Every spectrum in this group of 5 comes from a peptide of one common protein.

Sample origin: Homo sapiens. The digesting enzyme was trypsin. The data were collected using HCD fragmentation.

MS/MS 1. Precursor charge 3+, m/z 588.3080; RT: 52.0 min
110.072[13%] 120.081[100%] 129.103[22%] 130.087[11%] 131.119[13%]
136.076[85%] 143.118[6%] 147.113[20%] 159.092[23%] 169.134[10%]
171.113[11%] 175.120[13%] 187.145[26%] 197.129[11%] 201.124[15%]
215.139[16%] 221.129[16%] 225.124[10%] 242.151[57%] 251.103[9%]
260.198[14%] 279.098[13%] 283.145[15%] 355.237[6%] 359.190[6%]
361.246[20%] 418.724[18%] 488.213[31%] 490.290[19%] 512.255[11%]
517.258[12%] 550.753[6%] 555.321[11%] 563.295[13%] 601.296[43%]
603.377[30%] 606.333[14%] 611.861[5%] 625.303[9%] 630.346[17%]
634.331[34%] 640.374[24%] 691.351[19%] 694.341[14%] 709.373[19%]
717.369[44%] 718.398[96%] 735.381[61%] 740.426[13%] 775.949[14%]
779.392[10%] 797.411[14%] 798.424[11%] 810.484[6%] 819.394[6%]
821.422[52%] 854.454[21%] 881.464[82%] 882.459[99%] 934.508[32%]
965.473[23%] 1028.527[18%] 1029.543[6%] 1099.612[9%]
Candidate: STRFAATFYDIETLK
Probability: 99%
Other contenders: none close
Fragment assignments:
120.081,imm. F
129.103,y1-18
130.087,y1-17
136.076,imm. Y
147.113,y1
187.145,int. TL-28
197.129,int. TL-18
215.139,int. TL
251.103,int. YD-28
260.198,y2
279.098,int. YD
359.190,b7-18^2
361.246,y3
490.290,y4
563.295,b5
603.377,y5
634.331,b6
717.369,b7-18
718.398,y6
735.381,b7
881.464,y7
1028.527,y8

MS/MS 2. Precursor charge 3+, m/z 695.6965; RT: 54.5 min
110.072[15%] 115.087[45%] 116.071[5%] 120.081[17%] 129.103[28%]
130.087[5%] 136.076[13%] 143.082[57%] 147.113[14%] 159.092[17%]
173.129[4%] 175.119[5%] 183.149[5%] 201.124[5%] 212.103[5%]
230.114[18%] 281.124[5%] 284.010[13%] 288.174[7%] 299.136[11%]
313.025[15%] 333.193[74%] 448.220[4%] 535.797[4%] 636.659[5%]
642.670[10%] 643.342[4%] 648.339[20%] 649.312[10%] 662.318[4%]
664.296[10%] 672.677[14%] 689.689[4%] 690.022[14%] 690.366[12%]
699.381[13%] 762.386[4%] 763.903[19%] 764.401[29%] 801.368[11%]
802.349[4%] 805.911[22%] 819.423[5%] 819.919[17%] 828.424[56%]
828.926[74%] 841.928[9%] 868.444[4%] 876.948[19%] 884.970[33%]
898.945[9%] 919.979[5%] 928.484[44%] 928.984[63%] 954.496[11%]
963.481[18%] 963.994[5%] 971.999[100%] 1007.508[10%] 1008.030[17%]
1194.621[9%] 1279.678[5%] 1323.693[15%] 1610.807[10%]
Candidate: AASSLEELLRITHSEDWK
Probability: 99%
Other contenders: none close
Fragment assignments:
110.072,imm. H
115.087,a2
129.103,y1-18
130.087,y1-17
143.082,b2
147.113,y1
159.092,imm. W
173.129,int. SL-28
201.124,int. SL
212.103,b3-18
230.114,b3
299.136,b4-18
333.193,y2
448.220,y3
535.797,b10^2
648.339,y16^3
664.296,y5
689.689,precursor-18^3
690.022,precursor-17^3
699.381,y11^2
763.903,y12^2
764.401,y12^2 iso1
819.423,b15^2
819.919,y13-17^2
828.424,y13^2
828.926,y13^2 iso1
876.948,b16^2
884.970,y14^2
919.979,y15-17^2
928.484,y15^2
928.984,y15^2 iso1
963.481,y16-17^2
971.999,y16^2

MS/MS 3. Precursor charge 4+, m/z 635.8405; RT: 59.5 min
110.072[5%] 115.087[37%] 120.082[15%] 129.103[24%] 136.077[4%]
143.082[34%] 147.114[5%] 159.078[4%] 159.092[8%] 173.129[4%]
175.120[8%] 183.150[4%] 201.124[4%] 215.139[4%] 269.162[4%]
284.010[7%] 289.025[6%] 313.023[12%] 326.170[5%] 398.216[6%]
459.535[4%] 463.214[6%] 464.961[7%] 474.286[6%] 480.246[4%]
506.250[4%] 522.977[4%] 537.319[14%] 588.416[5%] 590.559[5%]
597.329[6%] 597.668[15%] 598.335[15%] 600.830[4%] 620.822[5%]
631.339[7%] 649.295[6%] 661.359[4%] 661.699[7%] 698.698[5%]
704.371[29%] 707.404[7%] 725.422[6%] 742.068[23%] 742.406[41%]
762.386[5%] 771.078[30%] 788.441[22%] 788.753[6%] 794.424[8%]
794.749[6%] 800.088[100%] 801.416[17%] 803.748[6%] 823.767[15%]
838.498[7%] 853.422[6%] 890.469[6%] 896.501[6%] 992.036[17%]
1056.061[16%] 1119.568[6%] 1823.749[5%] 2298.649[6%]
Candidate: AASSLEELLRITHSEDWKLWR
Probability: 99%
Other contenders: none close
Fragment assignments:
110.072,imm. H
115.087,a2
143.082,b2
159.078,int. AS
159.092,imm. W
173.129,int. SL-28
175.120,y1
201.124,int. SL
215.139,int. IT
474.286,y3
631.339,precursor-18^4
661.359,y15^3
661.699,y15^3 iso1
704.371,y16^3
742.068,y17^3
742.406,y17^3 iso1
771.078,y18^3
800.088,y19^3
823.767,y20^3
1056.061,y16^2
1119.568,y8

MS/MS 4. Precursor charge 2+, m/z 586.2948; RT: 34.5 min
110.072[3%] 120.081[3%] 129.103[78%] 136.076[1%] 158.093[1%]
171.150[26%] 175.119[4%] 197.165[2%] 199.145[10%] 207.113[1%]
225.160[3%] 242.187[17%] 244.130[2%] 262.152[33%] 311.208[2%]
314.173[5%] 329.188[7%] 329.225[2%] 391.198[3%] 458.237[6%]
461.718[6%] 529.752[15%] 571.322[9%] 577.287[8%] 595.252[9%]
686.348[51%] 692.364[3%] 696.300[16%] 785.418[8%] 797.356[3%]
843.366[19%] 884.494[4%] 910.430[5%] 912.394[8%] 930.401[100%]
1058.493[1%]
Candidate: LKSFTSMDSR
Probability: 99%
Other contenders: none close
Fragment assignments:
120.081,imm. F
158.093,y1-17
175.119,y1
225.160,b2-17
242.187,b2
262.152,y2
311.208,b3-18
529.752,y9^2
577.287,precursor-18^2
595.252,y5
696.300,y6
843.366,y7
910.430,b8
912.394,y8-18
930.401,y8
1058.493,y9

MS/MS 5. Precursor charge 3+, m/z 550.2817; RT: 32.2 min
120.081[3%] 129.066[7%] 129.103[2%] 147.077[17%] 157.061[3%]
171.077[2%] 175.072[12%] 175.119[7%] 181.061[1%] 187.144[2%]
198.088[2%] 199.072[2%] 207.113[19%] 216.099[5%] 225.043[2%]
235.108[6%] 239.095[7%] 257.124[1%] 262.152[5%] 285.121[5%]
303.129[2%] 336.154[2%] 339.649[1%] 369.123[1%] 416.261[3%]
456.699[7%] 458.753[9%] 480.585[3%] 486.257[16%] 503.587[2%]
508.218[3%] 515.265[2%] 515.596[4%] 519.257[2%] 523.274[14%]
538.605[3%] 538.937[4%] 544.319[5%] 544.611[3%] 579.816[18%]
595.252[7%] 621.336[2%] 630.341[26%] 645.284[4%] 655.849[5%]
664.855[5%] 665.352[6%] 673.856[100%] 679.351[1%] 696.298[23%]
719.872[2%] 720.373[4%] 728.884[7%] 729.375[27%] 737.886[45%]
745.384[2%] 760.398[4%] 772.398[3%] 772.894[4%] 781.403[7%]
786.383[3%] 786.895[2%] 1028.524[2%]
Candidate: SSQSTLERSEQQIR
Probability: 99%
Other contenders: none close
Fragment assignments:
147.077,a2
157.061,b2-18
175.072,b2
175.119,y1
198.088,int. SQ-18
216.099,int. SQ
257.124,int. QQ
285.121,b3-18
303.129,b3
416.261,y3
458.753,y7^2
523.274,y8^2
544.319,y4
544.611,precursor-17^3
579.816,y9^2
621.336,y10-18^2
630.341,y10^2
664.855,y11-18^2
665.352,y11-18^2 iso1
673.856,y11^2
728.884,y12-18^2
729.375,y12-17^2
737.886,y12^2
760.398,y6
772.398,y13-18^2
772.894,y13-17^2
781.403,y13^2

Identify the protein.
Vascular endothelial growth factor D (VEGFD, O43915).

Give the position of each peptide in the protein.
SSQSTLERSEQQIR (32-45), AASSLEELLRITHSEDWK (46-63), AASSLEELLRITHSEDWKLWR (46-66), LKSFTSMDSR (71-80), STRFAATFYDIETLK (86-100).

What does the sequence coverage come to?
60 out of 354 residues (17%).